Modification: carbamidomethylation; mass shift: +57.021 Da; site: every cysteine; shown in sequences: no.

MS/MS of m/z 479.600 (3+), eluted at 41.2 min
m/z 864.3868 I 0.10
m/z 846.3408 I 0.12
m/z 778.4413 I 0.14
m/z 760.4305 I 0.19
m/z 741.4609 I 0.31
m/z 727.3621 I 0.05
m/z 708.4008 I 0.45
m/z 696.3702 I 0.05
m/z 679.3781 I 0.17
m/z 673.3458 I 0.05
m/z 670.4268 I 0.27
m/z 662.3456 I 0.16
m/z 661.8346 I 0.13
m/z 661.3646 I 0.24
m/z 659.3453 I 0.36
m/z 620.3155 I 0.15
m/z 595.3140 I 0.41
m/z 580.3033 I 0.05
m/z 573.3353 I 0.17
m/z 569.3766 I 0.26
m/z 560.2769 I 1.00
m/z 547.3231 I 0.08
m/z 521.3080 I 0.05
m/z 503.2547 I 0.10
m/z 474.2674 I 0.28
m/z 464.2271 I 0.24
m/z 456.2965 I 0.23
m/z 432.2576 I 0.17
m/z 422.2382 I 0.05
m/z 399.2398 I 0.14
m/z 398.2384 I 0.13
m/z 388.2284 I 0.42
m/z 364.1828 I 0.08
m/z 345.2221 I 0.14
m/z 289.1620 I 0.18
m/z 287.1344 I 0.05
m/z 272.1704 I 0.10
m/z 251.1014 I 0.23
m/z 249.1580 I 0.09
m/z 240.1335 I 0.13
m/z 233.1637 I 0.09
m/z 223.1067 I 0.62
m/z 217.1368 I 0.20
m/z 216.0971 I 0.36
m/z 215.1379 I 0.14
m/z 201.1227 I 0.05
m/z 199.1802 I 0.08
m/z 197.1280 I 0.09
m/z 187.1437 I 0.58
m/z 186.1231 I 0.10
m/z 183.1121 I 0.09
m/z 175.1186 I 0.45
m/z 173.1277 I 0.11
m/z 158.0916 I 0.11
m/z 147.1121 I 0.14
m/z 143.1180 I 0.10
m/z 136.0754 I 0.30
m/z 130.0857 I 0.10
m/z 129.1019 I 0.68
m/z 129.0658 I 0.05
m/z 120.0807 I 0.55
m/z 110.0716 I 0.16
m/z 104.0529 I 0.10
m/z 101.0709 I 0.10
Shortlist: {"EKPPINVVGDVGGR": "99%"}
Modifications: none
Theoretical neutral mass: 1435.7783 Da
Explained intensity: 29%
Protein match: Ribose-phosphate pyrophosphokinase N-terminal domain-containing protein (100124160, A0A7M7M2T9)
Fragment assignments:
y1-NH3: 158.0916
y1: 175.1186
b2-H2O: 240.1335
y3: 289.1620
y4: 388.2284
PPIN internal: 422.2382
y5: 503.2547
PPINV internal: 521.3080
b5-H2O: 547.3231
y6: 560.2769
y7: 659.3453
b6-H2O: 661.3646
b6-NH3: 662.3456
b6: 679.3781
b7-H2O: 760.4305
b7: 778.4413

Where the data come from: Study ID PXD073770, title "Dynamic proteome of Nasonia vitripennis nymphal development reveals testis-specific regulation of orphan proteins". Origin (species): Nasonia vitripennis. Cleavage enzyme: trypsin. Instrument of acquisition: Q Exactive HF.